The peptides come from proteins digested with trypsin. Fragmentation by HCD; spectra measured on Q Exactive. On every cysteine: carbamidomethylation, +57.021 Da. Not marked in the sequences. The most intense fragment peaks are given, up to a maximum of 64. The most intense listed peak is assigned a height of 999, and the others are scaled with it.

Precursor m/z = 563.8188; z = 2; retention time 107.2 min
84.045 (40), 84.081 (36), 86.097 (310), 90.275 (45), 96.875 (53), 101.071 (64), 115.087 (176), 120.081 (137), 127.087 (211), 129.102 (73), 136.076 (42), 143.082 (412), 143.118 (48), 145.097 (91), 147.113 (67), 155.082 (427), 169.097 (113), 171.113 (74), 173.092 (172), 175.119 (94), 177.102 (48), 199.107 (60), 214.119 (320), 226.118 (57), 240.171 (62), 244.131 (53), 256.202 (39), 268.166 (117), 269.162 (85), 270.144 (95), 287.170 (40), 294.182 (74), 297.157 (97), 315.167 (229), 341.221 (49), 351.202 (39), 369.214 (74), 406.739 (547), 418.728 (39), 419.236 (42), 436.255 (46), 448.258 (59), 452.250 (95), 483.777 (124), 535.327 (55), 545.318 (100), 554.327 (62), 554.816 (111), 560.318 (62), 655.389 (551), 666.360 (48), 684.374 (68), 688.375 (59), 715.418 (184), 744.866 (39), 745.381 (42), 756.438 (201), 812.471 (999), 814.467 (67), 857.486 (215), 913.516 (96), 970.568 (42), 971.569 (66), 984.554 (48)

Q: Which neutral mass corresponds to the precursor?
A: 1125.623 Da, obtained as 2 × (m/z − 1.00728).

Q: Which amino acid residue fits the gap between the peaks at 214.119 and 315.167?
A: The gap comes to 101.048. The residue that fits is threonine (T), residue mass 101.048.

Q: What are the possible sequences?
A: AAATPPLQVMK - very high

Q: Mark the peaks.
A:
147.113 y(1)
715.418 y(6)
812.471 y(7)
406.739 y(7)^2
913.516 y(8)
984.554 y(9)
143.082 b(2)
214.119 b(3)
315.167 b(4)
129.102 y(1)-H2O
448.258 y(8)-H2O^2
483.777 y(9)-H2O^2
297.157 b(4)-H2O
115.087 a(2)
287.170 a(4)
554.816 precursor-H2O^2
145.097 int. AT-CO
171.113 int. TP-CO
173.092 int. AT
199.107 int. TP
226.118 int. AAT-H2O
244.131 int. AAT
270.144 int. ATP
341.221 int. LQV
436.255 int. PPLQ
535.327 int. PPLQV
666.360 int. PPLQVM
84.045 Q-NH3 immonium
84.081 K-NH3 immonium
86.097 L/I immonium
101.071 Q immonium
Further peaks fit a co-eluting peptide: GPLTTPVGGGIR (2+, m/z 562.83): b(2) 155.082, y(1) 175.119, b(3) 268.166, b(4) 369.214, y(7) 655.389, y(8) 756.438, y(9) 857.486, y(10) 970.568